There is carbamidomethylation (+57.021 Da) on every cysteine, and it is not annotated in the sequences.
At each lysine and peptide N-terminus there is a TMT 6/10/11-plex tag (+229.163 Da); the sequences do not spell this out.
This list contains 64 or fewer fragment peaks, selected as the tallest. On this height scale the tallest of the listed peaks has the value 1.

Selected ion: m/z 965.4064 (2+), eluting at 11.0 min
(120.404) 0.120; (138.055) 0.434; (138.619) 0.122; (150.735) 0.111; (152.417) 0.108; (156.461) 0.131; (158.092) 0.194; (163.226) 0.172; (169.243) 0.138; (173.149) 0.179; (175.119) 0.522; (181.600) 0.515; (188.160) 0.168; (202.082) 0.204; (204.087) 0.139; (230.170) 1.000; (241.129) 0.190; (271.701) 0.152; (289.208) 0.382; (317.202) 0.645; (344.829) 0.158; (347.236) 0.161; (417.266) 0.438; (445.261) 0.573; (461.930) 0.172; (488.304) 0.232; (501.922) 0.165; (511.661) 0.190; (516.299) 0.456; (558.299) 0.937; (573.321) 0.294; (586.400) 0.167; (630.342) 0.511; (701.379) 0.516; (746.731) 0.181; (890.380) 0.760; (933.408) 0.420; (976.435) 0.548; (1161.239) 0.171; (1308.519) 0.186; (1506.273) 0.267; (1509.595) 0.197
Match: SQAGGACDCGDSNVM(ox)R
Match probability: 99%
Modifications: oxidation on M15
Molecular formula: C69[13C]4H121N24[15N]O30S3
Calculated monoisotopic mass: 1928.7978 Da
Error: +0.2 ppm
Share of listed intensity explained: 68%
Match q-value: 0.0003
Peaks accounted for:
158.092	y1-NH3
175.119	y1
202.082	internal SN
230.170	whole tag
289.208	a1
317.202	b1
417.266	a2
445.261	b2
488.304	a3
516.299	b3
558.299	y5-CH4SO
573.321	b4
630.342	b5
701.379	b6
890.380	y8-CH4SO
933.408	precursor-CH4SO++
976.435	b8
1308.519	b11
1509.595	b13

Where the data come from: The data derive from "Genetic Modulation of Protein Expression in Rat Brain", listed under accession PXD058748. organism=Rattus norvegicus. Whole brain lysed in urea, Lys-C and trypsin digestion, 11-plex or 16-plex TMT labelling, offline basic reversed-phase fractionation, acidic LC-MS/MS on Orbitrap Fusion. Experimental condition: material: whole brain. Proteolytic enzyme: trypsin. Instrument: Orbitrap Fusion (fragmentation by HCD).